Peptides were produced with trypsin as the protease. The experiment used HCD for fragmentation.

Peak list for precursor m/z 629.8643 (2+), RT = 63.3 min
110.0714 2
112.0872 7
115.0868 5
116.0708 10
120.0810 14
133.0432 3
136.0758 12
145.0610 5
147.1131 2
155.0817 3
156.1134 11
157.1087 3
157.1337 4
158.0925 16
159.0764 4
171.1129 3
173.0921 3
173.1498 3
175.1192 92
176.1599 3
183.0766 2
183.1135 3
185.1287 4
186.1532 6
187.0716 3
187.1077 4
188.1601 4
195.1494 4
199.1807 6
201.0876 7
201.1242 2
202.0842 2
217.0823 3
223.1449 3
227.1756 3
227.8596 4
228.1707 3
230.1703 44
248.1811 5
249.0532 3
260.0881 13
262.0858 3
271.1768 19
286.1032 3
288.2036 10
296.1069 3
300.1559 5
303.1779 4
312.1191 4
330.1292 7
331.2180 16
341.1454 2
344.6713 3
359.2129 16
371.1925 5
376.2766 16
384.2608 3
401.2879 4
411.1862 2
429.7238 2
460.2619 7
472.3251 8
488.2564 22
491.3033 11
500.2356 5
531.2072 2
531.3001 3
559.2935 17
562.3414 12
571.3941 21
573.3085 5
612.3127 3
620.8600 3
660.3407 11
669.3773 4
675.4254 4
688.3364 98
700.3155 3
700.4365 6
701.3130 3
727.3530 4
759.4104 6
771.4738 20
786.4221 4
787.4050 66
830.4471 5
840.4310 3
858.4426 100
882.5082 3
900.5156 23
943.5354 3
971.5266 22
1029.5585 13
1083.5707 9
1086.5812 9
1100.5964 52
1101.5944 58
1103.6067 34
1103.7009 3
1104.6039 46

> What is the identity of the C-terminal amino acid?
Arginine (R).

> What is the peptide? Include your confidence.
- [TMT6plex]-EEAEVAILR, 99%

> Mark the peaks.
858.44 b6
688.34 b4
175.12 y1
787.41 b5
230.17 tag ion
900.52 y8
488.26 b2
971.53 b7
571.39 y5
771.47 y7
271.18 y2-NH3
559.29 b3
359.21 b1
331.22 a1
158.09 y1-NH3
660.34 a4
288.20 y2
472.33 y4
330.13 internal EAE
112.09 imm(R-NH3)
460.26 a2
201.09 internal EA
700.44 y6
199.18 internal IL-CO
759.41 a5
371.19 internal AEVA
830.45 a6
300.16 internal AEV
185.13 internal AI
401.29 y3
312.12 internal EAE-H2O
157.13 internal AI-CO
173.09 internal EA-CO
157.11 y1-H2O
620.86 parent-H2O++
531.30 a3
227.18 internal IL
171.11 internal VA
384.26 y3-NH3
882.51 y8-H2O
943.54 a7
840.43 b6-H2O
183.08 internal EA-H2O